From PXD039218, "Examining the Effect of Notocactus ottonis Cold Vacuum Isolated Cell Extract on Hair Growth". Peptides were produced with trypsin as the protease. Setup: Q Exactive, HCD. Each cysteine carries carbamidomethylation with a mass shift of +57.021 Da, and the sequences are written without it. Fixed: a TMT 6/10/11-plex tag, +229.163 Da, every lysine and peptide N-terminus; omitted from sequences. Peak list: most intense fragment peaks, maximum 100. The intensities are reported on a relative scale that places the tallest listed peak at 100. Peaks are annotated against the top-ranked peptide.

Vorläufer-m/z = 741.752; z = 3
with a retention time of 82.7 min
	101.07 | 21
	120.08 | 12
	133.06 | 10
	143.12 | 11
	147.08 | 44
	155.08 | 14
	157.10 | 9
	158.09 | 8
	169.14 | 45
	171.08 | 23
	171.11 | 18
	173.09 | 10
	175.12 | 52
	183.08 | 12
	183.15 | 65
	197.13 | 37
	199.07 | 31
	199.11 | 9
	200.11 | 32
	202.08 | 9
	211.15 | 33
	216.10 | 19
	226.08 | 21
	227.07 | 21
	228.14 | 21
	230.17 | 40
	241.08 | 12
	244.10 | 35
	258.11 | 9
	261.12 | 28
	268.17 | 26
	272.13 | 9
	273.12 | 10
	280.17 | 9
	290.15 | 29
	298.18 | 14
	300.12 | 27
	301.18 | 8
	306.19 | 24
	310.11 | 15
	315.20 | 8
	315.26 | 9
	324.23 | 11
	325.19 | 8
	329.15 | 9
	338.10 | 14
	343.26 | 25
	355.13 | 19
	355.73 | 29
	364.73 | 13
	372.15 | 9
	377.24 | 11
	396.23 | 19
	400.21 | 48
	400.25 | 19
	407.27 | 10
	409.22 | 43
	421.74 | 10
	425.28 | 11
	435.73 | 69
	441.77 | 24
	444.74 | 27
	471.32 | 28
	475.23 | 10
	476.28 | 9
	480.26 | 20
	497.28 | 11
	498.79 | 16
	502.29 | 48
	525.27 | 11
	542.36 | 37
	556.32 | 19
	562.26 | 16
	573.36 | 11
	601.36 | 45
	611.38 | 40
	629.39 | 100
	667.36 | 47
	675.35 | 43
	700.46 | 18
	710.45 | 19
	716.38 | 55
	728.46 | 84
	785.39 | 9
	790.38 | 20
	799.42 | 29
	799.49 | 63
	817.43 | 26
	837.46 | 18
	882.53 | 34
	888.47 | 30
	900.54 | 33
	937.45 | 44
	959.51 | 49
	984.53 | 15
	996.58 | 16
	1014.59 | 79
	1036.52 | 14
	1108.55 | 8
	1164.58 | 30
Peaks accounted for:
mz,ion
147.08,y1
261.12,y2
785.39,y7
343.26,b1
471.32,b2
542.36,b3
629.39,b4
728.46,b5
799.49,b6
900.54,b7
1014.59,b8
244.10,y2-17
372.15,y3-18
611.38,b4-18
710.45,b5-18
882.53,b7-18
996.58,b8-18
315.26,a1
700.46,a5
268.17,internal PVA
280.17,internal TPV-18
298.18,internal TPV
324.23,internal PII
325.19,internal NPI
329.15,internal AQE
396.23,internal PVAQ
425.28,internal PIIT
525.27,internal PVAQE
101.07,imm. Q
230.17,whole tag
Best match: IQASVATNPIITPVAQENQ
Assignment confidence: confident, 99%
Elemental formula: C94[13C]4H164N25[15N]O32; Calculated mass: 2222.2110 Da; Share of listed intensity explained: 35%; Backbone bonds with an ion: 11 of 18; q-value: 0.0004; Neutral mass: 2222.234 Da
Probably co-isolated: GTGGVDTAAVGAVFDISNADR [z=3] - y1 175.12, y2 290.15, y4 475.23, b4 502.29, y5 562.26, b5 601.36, y6 675.35, b6 716.38, y7 790.38, b7 817.43, b8 888.47, y8 937.45, b9 959.51, y9 1036.52, y11 1164.58